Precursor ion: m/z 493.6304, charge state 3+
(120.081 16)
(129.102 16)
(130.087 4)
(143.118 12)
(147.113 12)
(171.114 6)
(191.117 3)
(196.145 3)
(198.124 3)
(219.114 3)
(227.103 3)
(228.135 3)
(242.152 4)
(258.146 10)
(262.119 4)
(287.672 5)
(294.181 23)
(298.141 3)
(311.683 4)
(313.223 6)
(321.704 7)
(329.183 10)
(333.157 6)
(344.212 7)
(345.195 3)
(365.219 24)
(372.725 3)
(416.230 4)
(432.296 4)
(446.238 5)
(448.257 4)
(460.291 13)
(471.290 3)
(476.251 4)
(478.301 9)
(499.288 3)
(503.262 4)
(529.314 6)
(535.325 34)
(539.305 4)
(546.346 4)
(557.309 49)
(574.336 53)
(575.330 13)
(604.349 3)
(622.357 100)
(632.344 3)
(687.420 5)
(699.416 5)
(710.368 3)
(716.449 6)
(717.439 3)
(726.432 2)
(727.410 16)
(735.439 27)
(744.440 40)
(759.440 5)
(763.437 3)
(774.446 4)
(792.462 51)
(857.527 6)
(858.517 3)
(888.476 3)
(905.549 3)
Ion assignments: 147.113 = y1, 294.181 = y2, 365.219 = y3, 478.301 = y4, 535.325 = y5, 622.357 = y6, 311.683 = y6²⁺, 735.439 = y7, 792.462 = y8, 905.549 = y9, 313.223 = b3, 460.291 = b4, 574.336 = b5, 287.672 = b5²⁺, 687.420 = b6, 344.212 = b6²⁺, 744.440 = b7, 372.725 = b7²⁺, 857.527 = b8, 129.102 = y1-H2O, 130.087 = y1-NH3, 604.349 = y6-H2O, 717.439 = y7-H2O, 774.446 = y8-H2O, 557.309 = b5-NH3, 726.432 = b7-H2O, 727.410 = b7-NH3, 432.296 = a4, 716.449 = a7, 143.118 = LG-CO internal, 171.114 = LG internal, 191.117 = AF-CO internal, 219.114 = AF internal, 228.135 = NL internal, 242.152 = GLA internal, 258.146 = GLS internal, 262.119 = FN internal, 329.183 = SGLA internal, 333.157 = AFN internal, 446.238 = IAFN internal, 120.081 = immonium F
Best match: KIAFNLGLSGLAFK [99%]
Modified residues: none | Formula: C71H115N17O17 | Monoisotopic mass: 1477.8657 Da | Intensity explained: 87% | Backbone bonds with an ion: 11 of 13 | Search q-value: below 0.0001 | Protein: Succinate--CoA ligase [ADP-forming] subunit beta (sucC, F0RFX9) | Observed mass: 1477.869 Da | Residues whose order the peaks leave open: K1-A3

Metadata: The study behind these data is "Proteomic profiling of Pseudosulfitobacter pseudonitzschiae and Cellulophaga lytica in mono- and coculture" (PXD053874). Species listed for the study: Cellulophaga lytica and Pseudosulfitobacter pseudonitzschiae. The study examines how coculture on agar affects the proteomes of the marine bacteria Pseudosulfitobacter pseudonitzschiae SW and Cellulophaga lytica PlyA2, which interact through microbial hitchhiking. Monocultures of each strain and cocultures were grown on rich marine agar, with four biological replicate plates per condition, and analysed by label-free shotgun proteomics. The protein sample was treated with trypsin for digestion. Acquisition: HCD on Orbitrap Exploris 480.